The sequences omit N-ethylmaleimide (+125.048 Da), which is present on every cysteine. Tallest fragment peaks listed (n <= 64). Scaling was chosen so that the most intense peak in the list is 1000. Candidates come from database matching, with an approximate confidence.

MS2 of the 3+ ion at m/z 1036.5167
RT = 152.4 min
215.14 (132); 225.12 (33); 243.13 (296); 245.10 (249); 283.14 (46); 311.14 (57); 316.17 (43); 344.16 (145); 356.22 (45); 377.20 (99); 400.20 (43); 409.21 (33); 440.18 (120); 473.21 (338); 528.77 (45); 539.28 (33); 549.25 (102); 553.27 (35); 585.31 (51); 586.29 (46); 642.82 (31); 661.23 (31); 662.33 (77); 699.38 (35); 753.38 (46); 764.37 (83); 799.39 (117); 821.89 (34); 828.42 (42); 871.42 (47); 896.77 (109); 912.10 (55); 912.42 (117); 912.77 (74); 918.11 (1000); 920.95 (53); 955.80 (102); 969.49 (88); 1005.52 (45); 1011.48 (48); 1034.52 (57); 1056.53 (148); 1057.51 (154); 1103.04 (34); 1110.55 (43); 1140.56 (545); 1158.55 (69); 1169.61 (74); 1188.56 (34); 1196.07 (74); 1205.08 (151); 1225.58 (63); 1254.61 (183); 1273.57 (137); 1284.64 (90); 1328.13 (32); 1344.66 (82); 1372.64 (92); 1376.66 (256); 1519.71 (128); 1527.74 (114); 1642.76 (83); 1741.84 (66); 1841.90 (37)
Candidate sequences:
1. ELLPM(ox)VEPDNIVVDGWDISGLHLGDAMR - 0.75
What each peak is:
- a2+, 215.14
- b2-H2O+, 225.12
- b2+, 243.13
- int(PM(ox)), 245.10
- int(PM(ox)V), 344.16
- b3+, 356.22
- y3+, 377.20
- y7++, 400.20
- int(PM(ox)VE), 473.21
- y10++, 528.77
- int(PDNIV), 539.28
- y5+, 549.25
- y11++, 585.31
- y12++, 642.82
- y6+, 662.33
- b6+, 699.38
- y14++, 764.37
- y7+, 799.39
- y15++, 821.89
- b7+, 828.42
- y16++, 871.42
- y25+++, 918.11
- y17++, 920.95
- y26+++, 955.80
- y9+, 969.49
- y19++, 1034.52
- y10+, 1056.53
- y21++, 1140.56
- y11+, 1169.61
- y22-H2O++, 1196.07
- y22++, 1205.08
- y23++, 1254.61
- y12+, 1284.64
- y24++, 1328.13
- y25-CH4SO++, 1344.66
- y25++, 1376.66
- y14+, 1527.74
- y15+, 1642.76
- y16+, 1741.84

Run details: Derived from Drosophila melanogaster. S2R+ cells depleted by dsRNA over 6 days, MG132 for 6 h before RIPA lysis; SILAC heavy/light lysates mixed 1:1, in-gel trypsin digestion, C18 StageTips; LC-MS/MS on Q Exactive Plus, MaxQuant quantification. Sample conditions: strain: S2R+; material: cells; silac mix: Hakai knockdown (heavy) vs lacZ control knockdown (light), forward. Proteolytic enzyme: trypsin. Recorded with HCD fragmentation (instrument: Q Exactive Plus).